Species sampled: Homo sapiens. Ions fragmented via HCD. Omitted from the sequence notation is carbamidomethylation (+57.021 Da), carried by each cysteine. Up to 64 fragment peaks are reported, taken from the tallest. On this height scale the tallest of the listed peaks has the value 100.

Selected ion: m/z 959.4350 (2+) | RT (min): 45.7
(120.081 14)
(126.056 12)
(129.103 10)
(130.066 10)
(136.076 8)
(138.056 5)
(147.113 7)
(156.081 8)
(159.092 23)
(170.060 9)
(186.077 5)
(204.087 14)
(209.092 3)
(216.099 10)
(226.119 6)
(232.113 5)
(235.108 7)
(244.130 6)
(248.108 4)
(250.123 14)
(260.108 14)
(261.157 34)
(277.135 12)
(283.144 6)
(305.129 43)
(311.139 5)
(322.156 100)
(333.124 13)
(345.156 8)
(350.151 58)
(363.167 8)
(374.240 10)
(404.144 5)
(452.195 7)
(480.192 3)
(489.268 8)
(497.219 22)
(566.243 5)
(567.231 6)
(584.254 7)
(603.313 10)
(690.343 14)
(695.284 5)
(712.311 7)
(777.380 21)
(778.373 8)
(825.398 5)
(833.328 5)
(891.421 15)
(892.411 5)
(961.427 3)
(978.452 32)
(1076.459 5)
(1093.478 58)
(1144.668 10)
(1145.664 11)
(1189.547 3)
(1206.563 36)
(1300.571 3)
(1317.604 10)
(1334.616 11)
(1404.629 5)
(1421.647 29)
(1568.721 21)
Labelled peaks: 147.113 [y1 +K] | 261.157 [y2 +N] | 374.240 [y3 +I] | 489.268 [y4 +D] | 603.313 [y5 +N] | 690.343 [y6 +S] | 777.380 [y7 +S] | 891.421 [y8 +N] | 978.452 [y9 +S] | 1093.478 [y10 +D] | 1206.563 [y11 +L] | 1334.616 [y12 +Q] | 1421.647 [y13 +S] | 1568.721 [y14 +F] | 350.151 [b2 +WY] | 497.219 [b3 +F] | 584.254 [b4 +S] | 712.311 [b5 +Q] | 825.398 [b6 +L] | 129.103 [y1-H2O] | 244.130 [y2-NH3] | 961.427 [y9-NH3] | 1076.459 [y10-NH3] | 1317.604 [y12-NH3] | 1404.629 [y13-NH3] | 566.243 [b4-H2O] | 695.284 [b5-NH3] | 322.156 [a2] | 216.099 [int(SQ)] | 235.108 [int(FS)] | 283.144 [int(YF-CO)] | 311.139 [int(YF)] | 345.156 [int(FSQ-H2O)] | 363.167 [int(FSQ)] | 404.144 [int(DSNS)] | 120.081 [imm F] | 136.076 [imm Y] | 159.092 [imm W]
Candidates:
- WYFSQLDSNSSNDINK (high, 99%)
Modifications: none; Chemical formula: C84H120N22O30; Monoisotopic mass: 1916.8541 Da; Precursor mass error: +0.7 ppm; Share of listed intensity explained: 73%; Protein: SPARC-related modular calcium-binding protein 1 (SMOC1, Q9H4F8); Species: Homo sapiens; Neutral mass: 1916.855 Da; Residues whose order the peaks leave open: W1-Y2